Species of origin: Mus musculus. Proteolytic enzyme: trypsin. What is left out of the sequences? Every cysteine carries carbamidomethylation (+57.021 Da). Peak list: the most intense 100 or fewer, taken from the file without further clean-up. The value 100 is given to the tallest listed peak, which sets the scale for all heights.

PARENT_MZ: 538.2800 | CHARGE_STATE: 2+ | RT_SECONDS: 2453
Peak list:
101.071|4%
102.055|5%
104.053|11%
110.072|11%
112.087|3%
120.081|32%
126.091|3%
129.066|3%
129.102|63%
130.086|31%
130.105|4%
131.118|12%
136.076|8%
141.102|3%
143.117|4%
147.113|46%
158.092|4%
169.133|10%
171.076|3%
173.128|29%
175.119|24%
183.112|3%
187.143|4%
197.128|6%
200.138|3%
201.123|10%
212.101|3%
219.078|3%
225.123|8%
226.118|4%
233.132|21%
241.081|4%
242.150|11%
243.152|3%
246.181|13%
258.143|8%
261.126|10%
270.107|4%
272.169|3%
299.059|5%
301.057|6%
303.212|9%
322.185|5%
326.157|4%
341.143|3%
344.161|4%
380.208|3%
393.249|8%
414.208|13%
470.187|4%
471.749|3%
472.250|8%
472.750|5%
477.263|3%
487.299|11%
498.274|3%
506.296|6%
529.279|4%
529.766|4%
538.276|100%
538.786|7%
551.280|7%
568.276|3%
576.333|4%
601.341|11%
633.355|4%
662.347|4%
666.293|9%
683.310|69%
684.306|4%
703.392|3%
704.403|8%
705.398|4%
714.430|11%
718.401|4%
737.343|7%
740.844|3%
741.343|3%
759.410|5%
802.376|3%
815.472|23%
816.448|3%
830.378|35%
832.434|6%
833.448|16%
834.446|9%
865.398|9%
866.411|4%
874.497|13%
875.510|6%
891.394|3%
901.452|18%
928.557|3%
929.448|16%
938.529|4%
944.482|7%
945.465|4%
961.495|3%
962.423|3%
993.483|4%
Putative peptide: RQEPGDFVK - confident
PTMs: none
Molecular formula: C47H74N14O15
Precursor error: -0.3 ppm
Matched intensity: 48%
Bonds covered: 5 of 8
Protein's organism: Mus musculus
Stretches of unproven order: R1-E3, P4-G5
Interpreted peaks:
  101.071 immonium Q
  102.055 immonium E
  112.087 immonium R-NH3
  120.081 immonium F
  129.102 y1-H2O+
  130.086 y1-NH3+
  130.105 y1-H2O+ isotope
  147.113 y1+
  246.181 y2+
  270.107 int PGD
  393.249 y3+
  414.208 b3+
  529.279 precursor-H2O++
  529.766 precursor-NH3++
  538.276 precursor++
  568.276 b5+
  662.347 y6+
  683.310 b6+
  830.378 b7+
  901.452 a8+
  929.448 b8+